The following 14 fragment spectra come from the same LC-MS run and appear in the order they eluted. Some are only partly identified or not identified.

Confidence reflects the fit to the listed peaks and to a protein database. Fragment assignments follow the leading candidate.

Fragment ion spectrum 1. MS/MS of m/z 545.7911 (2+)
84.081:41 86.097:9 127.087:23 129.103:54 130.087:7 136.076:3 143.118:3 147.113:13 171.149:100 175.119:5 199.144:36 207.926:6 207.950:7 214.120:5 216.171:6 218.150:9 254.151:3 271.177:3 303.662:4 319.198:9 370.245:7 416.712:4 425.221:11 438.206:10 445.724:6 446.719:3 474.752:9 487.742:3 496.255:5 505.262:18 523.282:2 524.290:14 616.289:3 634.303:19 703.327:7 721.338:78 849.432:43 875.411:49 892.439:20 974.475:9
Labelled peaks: y1 (147.113) | y2 (218.150) | y3 (319.198) | y5 (505.262) | y6 (634.303) | y7 (721.338) | y8 (892.439) | y8²⁺ (446.719) | y9²⁺ (496.255) | b2 (199.144) | b3 (370.245) | y1-H2O (129.103) | y1-NH3 (130.087) | y6-H2O (616.289) | y7-H2O (703.327) | y8-NH3 (875.411) | y8-NH3²⁺ (438.206) | y9-NH3 (974.475) | y9-NH3²⁺ (487.742) | a2 (171.149) | internal VK[Carbamyl] (271.177) | imm(K-NH3) (84.081)
Best match: VVK[Carbamyl]SEGETAK, fairly high
Mods: carbamylation on K3
Chemical formula: C45H79N13O18

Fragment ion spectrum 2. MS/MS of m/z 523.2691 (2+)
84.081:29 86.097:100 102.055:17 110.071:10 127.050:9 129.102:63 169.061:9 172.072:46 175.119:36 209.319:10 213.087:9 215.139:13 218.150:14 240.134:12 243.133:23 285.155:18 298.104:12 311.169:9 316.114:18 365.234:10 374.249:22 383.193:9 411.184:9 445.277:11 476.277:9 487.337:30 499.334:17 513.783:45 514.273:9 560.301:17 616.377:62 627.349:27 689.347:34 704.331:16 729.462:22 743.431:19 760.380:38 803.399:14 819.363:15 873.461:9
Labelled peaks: y2 (218.150) | y5 (445.277) | y6 (560.301) | y7 (689.347) | y8 (760.380) | y9 (873.461) | b2 (172.072) | b3 (285.155) | y1-H2O (129.102) | internal AED-H2O (298.104) | internal AED (316.114) | imm(K-NH3) (84.081) | imm(L/I) (86.097) | imm(E) (102.055)
Best match: GNLAEDGAVAK as its M+1 isotope, high
Mods: none
Chemical formula: C43H73N13O17

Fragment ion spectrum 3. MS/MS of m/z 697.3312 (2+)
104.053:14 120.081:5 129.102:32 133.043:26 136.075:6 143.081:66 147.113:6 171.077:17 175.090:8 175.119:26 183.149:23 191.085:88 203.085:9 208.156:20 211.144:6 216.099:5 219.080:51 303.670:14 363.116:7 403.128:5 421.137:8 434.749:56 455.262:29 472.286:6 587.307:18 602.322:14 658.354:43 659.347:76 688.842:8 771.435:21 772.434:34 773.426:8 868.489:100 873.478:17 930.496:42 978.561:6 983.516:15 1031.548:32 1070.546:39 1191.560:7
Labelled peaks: y1 (175.119) | y5 (602.322) | y6 (659.347) | y7 (772.434) | y8 (873.478) | y9 (930.496) | y10 (1031.548) | b2 (203.085) | b3 (363.116) | a2 (175.090) | imm(M) (104.053) | imm(C(cam)) (133.043)
Best match: MAC[Carbamidomethyl]TGTLGGQLER, fairly high / MAC[Carbamidomethyl]ASTLGGQLER, very low
The evidence is split between these peptides.
Mods: carbamidomethylation on C3
Chemical formula: C55H96N18O20S2

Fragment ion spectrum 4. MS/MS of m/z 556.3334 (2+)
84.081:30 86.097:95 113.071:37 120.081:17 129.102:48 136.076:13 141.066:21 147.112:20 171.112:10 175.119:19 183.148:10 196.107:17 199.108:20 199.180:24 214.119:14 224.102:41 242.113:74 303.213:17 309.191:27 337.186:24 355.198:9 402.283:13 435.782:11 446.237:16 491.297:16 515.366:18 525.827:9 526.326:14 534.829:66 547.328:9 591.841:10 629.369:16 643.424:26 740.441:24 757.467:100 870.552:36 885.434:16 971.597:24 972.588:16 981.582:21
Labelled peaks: y1 (147.112) | y2 (303.213) | y3 (402.283) | y4 (515.366) | y5 (643.424) | y6 (757.467) | y7 (870.552) | y7²⁺ (435.782) | y8 (971.597) | b1 (141.066) | b2 (242.113) | b3 (355.198) | y1-H2O (129.102) | y6-NH3 (740.441) | b2-H2O (224.102) | b3-H2O (337.186) | a1 (113.071) | a2 (214.119) | precursor-H2O²⁺ (547.328) | imm(K-NH3) (84.081) | imm(L/I) (86.097)
Best match: [Carbamyl]-PTINQLVRK, medium

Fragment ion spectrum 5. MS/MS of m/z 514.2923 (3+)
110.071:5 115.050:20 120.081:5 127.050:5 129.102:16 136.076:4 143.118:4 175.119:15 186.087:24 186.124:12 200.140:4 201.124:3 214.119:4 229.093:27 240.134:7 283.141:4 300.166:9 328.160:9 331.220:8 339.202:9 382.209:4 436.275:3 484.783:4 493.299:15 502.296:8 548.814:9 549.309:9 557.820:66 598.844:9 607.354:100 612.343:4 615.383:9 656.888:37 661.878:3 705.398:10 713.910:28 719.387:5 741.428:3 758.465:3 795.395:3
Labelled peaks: y1 (175.119) | y2 (331.220) | y6 (758.465) | y7²⁺ (436.275) | y8²⁺ (493.299) | y9²⁺ (557.820) | y10²⁺ (607.354) | y11²⁺ (656.888) | y12²⁺ (713.910) | b1 (115.050) | b2 (229.093) | b3 (328.160) | y8-NH3²⁺ (484.783) | y9-H2O²⁺ (548.814) | y9-NH3²⁺ (549.309) | y10-NH3²⁺ (598.844) | y12-NH3²⁺ (705.398) | a3 (300.166) | internal GK (186.124) | internal NV (214.119)
Best match: [Carbamyl]-ANVVENLGKLERR, fairly high
Mods: carbamylation on the N-terminus
Chemical formula: C64H113N23O21

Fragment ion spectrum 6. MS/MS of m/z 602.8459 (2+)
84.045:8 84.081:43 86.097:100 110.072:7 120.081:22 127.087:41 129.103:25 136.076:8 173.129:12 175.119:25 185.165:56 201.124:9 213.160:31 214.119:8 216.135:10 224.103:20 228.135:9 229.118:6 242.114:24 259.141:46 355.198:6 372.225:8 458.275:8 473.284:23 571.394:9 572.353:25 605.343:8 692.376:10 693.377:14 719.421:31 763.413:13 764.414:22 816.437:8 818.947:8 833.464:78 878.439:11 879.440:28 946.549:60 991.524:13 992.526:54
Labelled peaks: y1 (175.119) | y4 (473.284) | y5 (572.353) | y6 (719.421) | y7 (833.464) | y8 (946.549) | b2 (259.141) | b3 (372.225) | y7-NH3 (816.437) | b2-NH3 (242.114) | b3-NH3 (355.198) | internal VN (214.119) | internal IN (228.135) | imm(L/I) (86.097) | imm(F) (120.081)
Best match: SK[Carbamyl]INFVNALR, medium / [Carbamyl]-SKINFVNALR, very low
These differ only in where the modification sits.

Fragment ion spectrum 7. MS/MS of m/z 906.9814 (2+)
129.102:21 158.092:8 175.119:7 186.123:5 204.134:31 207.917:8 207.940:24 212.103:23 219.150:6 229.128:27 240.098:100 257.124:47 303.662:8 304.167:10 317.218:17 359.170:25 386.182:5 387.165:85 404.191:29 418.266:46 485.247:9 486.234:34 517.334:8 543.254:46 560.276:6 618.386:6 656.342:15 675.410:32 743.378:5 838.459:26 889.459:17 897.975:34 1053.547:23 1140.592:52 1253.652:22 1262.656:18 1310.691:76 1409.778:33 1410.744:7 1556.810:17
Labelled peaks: nothing assigned
Best match: no peptide assigned

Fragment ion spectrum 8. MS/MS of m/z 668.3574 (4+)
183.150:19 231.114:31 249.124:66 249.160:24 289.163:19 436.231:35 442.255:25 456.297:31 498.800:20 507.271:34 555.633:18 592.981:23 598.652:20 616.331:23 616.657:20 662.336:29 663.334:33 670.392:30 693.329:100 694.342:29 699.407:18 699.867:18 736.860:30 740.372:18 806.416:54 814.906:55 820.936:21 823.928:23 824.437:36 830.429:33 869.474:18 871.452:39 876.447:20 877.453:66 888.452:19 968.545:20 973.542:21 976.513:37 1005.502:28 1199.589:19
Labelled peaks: y3 (289.163) | y4 (436.231) | y5 (507.271) | y7 (693.329) | y8 (806.416) | y9 (877.453) | y10 (1005.502) | y12 (1199.589) | b16³⁺ (598.652) | b15-H2O²⁺ (824.437) | a2 (249.124)
Best match: EFSGRKPILGVC[Propionamide]LGHQAIGEAFGGR, very low

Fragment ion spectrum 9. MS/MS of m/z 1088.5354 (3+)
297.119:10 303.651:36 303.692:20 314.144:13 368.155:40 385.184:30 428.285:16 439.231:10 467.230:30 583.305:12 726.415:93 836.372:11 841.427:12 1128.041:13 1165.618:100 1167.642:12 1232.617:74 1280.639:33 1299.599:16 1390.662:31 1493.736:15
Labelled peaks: y4 (428.285) | y7 (726.415) | y8 (841.427) | y11 (1165.618) | y11²⁺ (583.305) | y12 (1280.639) | b4 (314.144) | b5 (385.184) | y29-H2O²⁺ (1493.736) | b4-NH3 (297.119) | b5-NH3 (368.155)
Best match: ANAGAMSTQPNPENVAQVTVDPLNDPNSPLAK as its M+3 isotope, very low / ANAGAMSTQPNPEN[Deamidated]VAQVTVDPLNDPNSPLAK as its M+2 isotope, very low / ANAGAMSTQPN[Deamidated]PENVAQVTVDPLNDPNSPLAK as its M+2 isotope, very low / ANAGAMSTQPNPENVAQ[Deamidated]VTVDPLNDPNSPLAK as its M+2 isotope, very low
A deamidated peptide is hard to tell from a heavier isotope of the unmodified one.

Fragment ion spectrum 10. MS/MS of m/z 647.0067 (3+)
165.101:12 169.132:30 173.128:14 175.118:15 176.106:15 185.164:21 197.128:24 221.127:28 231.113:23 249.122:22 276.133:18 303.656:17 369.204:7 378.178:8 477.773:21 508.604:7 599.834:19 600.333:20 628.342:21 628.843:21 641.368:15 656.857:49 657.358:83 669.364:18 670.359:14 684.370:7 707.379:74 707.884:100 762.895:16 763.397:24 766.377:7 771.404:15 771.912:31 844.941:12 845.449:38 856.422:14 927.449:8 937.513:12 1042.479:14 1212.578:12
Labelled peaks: y1 (175.118) | y9²⁺ (477.773) | y11²⁺ (599.834) | y12²⁺ (628.342) | y13²⁺ (656.857) | y14²⁺ (707.379) | y15²⁺ (771.404) | y16²⁺ (844.941) | b2 (249.122) | y9-NH3 (937.513) | y15-NH3²⁺ (762.895) | b2-H2O (231.113) | b3-H2O (378.178) | a2 (221.127) | y11²⁺ 13C (600.333) | y12²⁺ 13C (628.843) | y13²⁺ 13C (657.358) | y14²⁺ 13C (707.884) | y15-NH3²⁺ 13C (763.397) | y15²⁺ 13C (771.912) | y16²⁺ 13C (845.449)
Best match: FTFQTGGPFPVSVRPGSR as its M+2 isotope, fairly high
Mods: none
Chemical formula: C89H133N25O24

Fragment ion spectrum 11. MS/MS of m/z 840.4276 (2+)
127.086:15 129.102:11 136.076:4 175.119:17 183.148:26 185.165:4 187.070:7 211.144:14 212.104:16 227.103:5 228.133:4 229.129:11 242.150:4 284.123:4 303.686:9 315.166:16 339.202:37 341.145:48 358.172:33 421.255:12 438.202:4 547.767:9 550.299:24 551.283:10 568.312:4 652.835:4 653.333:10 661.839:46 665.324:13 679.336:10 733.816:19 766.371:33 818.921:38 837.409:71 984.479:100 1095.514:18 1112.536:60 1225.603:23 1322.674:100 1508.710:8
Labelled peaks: y1 (175.119) | y3 (421.255) | y4 (550.299) | y5 (665.324) | y6 (766.371) | y7 (837.409) | y8 (984.479) | y9 (1112.536) | y11 (1322.674) | y11²⁺ (661.839) | b2 (229.129) | b3 (358.172) | b5 (568.312) | y9-NH3 (1095.514) | y9-H2O²⁺ (547.767) | y11-H2O²⁺ (652.835) | y11-NH3²⁺ (653.333) | b2-NH3 (212.104) | b3-NH3 (341.145) | b4-NH3 (438.202) | b5-NH3 (551.283) | b6-NH3 (679.336) | internal PL-CO (183.148) | internal GE (187.070) | internal PL (211.144) | internal EP (227.103) | internal LQ (242.150) | internal GEP (284.123) | internal PLQ (339.202)
Best match: K[Carbamyl]GEPLQFATDEFVR, fairly high
Mods: carbamylation on K1
Chemical formula: C75H114N20O24

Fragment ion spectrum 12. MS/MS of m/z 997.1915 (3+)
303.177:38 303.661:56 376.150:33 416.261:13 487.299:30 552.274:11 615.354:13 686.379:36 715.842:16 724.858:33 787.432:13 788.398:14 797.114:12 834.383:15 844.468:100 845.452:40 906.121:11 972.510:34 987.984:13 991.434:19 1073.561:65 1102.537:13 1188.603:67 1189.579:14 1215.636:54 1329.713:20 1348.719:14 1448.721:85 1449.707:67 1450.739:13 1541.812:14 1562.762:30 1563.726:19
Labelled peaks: y2 (303.177) | y3 (416.261) | y4 (487.299) | y5 (615.354) | y7 (787.432) | y8 (844.468) | y9 (972.510) | y10 (1073.561) | y11 (1188.603) | y13 (1448.721) | y13²⁺ (724.858) | y14 (1562.762) | b8 (788.398) | b11 (1102.537) | b12 (1215.636) | b15 (1541.812) | y13-H2O²⁺ (715.842) | y25-H2O²⁺ (1348.719) | internal PYD (376.150)
Best match: FAGAAEQLK[Formyl]SALLVNPYDTQGTAQAIQR, medium / FAGAAEQLKS[Formyl]ALLVNPYDTQGTAQAIQR, very low
These differ only in where the modification sits.

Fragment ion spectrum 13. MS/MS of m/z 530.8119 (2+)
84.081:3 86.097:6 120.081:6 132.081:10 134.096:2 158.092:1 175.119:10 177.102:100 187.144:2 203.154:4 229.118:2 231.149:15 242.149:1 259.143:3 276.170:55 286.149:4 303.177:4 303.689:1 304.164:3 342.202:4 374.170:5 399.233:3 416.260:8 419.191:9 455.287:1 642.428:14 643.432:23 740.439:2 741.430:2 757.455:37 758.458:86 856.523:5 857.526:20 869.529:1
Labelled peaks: y1 (175.119) | y2 (303.177) | y3 (416.260) | y5 (642.428) | y6 (757.455) | y7 (856.523) | b2 (304.164) | b3 (419.191) | y1-NH3 (158.092) | y3-NH3 (399.233) | b6-H2O (740.439) | a1 (177.102) | a2 (276.170) | internal DL (229.118) | internal LQ (242.149) | internal DLL (342.202) | internal DLLL (455.287) | imm(L/I) (86.097) | imm(F) (120.081)
Best match: [Carbamidomethyl]-FVDLLLQR, fairly high
Mods: carbamidomethylation on the N-terminus
Chemical formula: C49H81N13O13

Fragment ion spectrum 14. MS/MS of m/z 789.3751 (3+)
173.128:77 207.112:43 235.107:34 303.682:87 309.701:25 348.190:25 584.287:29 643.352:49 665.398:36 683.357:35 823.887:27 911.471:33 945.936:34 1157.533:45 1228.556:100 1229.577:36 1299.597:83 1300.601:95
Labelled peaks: y5 (584.287) | y6 (683.357) | y8 (911.471) | y10 (1157.533) | y11 (1228.556) | y12 (1299.597) | y15²⁺ (823.887) | b2 (235.107) | b3 (348.190) | a2 (207.112) | y12 13C (1300.601)
Best match: FSLEGGESFIAAMDEVVQHS[Formyl]GK, very low

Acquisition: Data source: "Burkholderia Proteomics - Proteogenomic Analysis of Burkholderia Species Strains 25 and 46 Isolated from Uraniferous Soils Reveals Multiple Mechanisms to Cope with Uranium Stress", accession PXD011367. The sample under study is from Burkholderia sp. H5.7(2011). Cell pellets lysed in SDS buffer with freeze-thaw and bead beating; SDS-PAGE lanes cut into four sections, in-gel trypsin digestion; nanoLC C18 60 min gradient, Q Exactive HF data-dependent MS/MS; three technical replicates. Digestion enzyme: trypsin.